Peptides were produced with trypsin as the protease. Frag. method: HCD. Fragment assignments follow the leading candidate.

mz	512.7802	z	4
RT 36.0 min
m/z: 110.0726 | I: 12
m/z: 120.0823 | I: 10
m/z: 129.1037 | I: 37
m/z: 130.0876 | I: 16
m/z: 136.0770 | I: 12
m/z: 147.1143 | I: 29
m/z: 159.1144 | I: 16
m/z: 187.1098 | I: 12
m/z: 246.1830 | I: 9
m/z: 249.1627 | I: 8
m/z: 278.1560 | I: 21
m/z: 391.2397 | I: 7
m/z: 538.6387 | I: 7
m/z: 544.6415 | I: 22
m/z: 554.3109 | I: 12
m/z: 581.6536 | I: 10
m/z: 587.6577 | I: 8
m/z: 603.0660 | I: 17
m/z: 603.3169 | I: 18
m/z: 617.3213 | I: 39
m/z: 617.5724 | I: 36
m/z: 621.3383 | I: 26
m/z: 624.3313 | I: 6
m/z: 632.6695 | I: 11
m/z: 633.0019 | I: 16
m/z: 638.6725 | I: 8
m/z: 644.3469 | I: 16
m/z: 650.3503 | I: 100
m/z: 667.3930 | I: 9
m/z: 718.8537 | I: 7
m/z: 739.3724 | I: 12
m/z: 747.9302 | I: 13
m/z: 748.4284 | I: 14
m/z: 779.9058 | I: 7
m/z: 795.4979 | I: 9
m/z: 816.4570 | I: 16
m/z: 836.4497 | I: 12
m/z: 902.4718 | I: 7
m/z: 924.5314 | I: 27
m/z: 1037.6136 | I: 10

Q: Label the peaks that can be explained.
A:
| m/z | ion |
|---|---|
| 147.1143 | y1 |
| 278.1560 | y2 |
| 391.2397 | y3 |
| 554.3109 | y4 |
| 667.3930 | y5 |
| 924.5314 | y7 |
| 1037.6136 | y8 |
| 747.9302 | y12++ |
| 816.4570 | y13++ |
| 544.6415 | y13+++ |
| 587.6577 | y14+++ |
| 621.3383 | y15+++ |
| 650.3503 | y16+++ |
| 187.1098 | b2 |
| 129.1037 | y1-H2O |
| 130.0876 | y1-NH3 |
| 159.1144 | a2 |
| 110.0726 | Imm-H |
| 136.0770 | Imm-Y |
| 748.4284 | y12++ isotope |

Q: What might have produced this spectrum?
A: VSTEHTNNKIEKIYIMK
Conf.: very high, 99%

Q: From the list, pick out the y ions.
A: y1, y2, y3, y4, y5, y7, y8, y12, y13, y14, y15 and y16.

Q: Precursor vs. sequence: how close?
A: From the calculated m/z, 512.7766, an error of +7.1 ppm follows.

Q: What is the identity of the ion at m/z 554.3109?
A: The ion y4 accounts for m/z 554.3109: the last 4 residues (YIMK), charge 1+.

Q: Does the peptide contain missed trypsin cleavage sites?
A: The enzyme failed to cut after K9 and K12, giving a count of 2.